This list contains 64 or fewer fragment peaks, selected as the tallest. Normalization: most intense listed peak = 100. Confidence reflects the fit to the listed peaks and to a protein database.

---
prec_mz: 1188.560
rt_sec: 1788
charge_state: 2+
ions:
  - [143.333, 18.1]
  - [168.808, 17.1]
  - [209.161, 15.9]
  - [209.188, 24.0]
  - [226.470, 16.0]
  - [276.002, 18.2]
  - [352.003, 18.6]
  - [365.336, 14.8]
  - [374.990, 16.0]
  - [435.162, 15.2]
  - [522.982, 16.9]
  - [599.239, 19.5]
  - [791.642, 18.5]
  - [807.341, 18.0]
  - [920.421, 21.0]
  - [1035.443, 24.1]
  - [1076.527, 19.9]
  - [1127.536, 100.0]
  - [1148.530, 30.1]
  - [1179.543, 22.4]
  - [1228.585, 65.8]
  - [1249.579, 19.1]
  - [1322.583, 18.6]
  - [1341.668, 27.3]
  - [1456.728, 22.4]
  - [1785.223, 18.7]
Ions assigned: {"y13+": 1127.54, "y14+ +T": 1228.59, "y15+ +I": 1341.67, "y16+ +D": 1456.73, "y23++": 1076.53, "b6+": 599.24, "b8+ +AH": 807.34, "b9+ +L": 920.42, "b10+ +D": 1035.44, "b11+ +I": 1148.53, "b12+ +T": 1249.58, "precursor-H2O++": 1179.54}
Assignment: SHTSEGAHLDITPNSGAAGNSAGPK
ID confidence: highly likely
PTMs: none | Formula: C97H154N32O38 | Cleavages seen: 7 of 24 | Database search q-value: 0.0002 | Source protein: Protein NDRG1 (NDRG1, Q92597) | Taxon: Homo sapiens | Observed mass: 2375.105 Da

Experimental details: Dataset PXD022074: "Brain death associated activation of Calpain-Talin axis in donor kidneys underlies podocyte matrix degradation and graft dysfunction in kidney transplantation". The sample is from Homo sapiens. Experimental condition: run type: fraction series; material: kidney cortex biopsy, pooled; fraction: gel slice 14. The peptides come from proteins digested with trypsin. MS/MS acquired on Q Exactive HF.